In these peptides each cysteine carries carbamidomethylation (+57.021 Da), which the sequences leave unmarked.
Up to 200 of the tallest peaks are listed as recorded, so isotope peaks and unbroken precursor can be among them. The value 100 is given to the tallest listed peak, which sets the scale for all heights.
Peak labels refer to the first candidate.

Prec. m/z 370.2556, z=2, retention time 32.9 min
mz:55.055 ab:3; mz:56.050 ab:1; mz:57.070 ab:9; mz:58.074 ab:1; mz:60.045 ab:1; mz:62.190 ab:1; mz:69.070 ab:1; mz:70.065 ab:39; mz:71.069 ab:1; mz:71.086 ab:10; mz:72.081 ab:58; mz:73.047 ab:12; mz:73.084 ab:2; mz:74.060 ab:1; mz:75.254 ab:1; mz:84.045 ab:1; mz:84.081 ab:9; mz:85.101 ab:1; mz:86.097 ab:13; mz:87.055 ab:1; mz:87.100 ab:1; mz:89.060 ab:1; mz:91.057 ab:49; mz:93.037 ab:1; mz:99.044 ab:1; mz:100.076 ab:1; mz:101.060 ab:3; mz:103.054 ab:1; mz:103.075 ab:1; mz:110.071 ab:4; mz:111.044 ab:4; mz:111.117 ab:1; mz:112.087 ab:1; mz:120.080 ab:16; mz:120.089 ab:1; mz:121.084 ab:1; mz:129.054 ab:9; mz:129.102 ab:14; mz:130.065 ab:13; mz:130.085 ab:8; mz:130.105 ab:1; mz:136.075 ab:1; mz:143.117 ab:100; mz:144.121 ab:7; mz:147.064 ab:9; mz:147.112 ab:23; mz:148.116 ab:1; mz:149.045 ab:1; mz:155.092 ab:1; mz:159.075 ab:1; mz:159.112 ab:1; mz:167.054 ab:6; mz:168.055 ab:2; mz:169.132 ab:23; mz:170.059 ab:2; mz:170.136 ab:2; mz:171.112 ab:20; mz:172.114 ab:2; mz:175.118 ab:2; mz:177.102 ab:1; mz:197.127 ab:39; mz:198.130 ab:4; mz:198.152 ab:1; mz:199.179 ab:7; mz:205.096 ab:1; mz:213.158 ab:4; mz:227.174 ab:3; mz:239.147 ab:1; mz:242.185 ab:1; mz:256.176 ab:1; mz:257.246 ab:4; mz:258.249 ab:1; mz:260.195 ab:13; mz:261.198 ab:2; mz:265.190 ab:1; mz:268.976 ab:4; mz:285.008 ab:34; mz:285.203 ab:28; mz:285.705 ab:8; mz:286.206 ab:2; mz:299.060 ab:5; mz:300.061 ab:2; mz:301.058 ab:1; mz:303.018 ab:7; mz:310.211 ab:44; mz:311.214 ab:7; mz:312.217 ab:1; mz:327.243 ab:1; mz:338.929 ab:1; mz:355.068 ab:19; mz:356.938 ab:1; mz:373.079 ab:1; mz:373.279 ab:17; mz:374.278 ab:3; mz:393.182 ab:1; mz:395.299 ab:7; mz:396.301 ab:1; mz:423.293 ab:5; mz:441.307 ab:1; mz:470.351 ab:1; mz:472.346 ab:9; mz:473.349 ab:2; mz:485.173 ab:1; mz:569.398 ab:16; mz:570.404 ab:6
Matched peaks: y1 +K (147.112); y2 +I (260.195); y3 +L (373.279); y4 +V (472.346); y5 +P (569.398); y5^2 (285.203); b2 +AV (171.112); y1-H2O (129.102); y1-NH3 (130.085); y2-H2O (242.185); a2 (143.117); int(VP-CO) (169.132); int(VP) (197.127); int(LI-CO) (199.179); int(VL) (213.158); int(LI) (227.174); int(PVL) (310.211); int(PVLI) (423.293); Imm-P (70.065); Imm-V (72.081); Imm-K-NH3 (84.081); Imm-L/I (86.097); Imm-P 13C (71.069); Imm-V 13C (73.084); Imm-L/I 13C (87.100); y1-H2O 13C (130.105); a2 13C (144.121); y1 13C (148.116); int(VP-CO) 13C (170.136); b2 13C (172.114); int(VP) 13C (198.130); y2 13C (261.198); y5^2 13C (285.705); y5^2 13C2 (286.206); int(PVL) 13C (311.214); int(PVL) 13C2 (312.217); y3 13C (374.278); y4 13C (473.349); y5 13C (570.404)
Assignment: AVPVLIK, confident, 98%
PTMs: none
Elemental formula: C36H66N8O8
Cleavages seen: 5 of 6
Taxon: Nitrospira moscoviensis

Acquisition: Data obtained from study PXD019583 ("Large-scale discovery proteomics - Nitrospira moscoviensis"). Derived from Nitrospira moscoviensis. Conditions of this sample: run type: fraction series; strain: M-1; genome: NZ_CP011801.1; material: cells; medium: NOB mineral salts medium with nitrite; setting: membrane bioreactor, steady state; extract: soluble protein fraction, high pH reversed-phase fractionated; fraction: high pH fraction 5. The proteins underwent trypsin digestion. Instrument of acquisition: Q Exactive.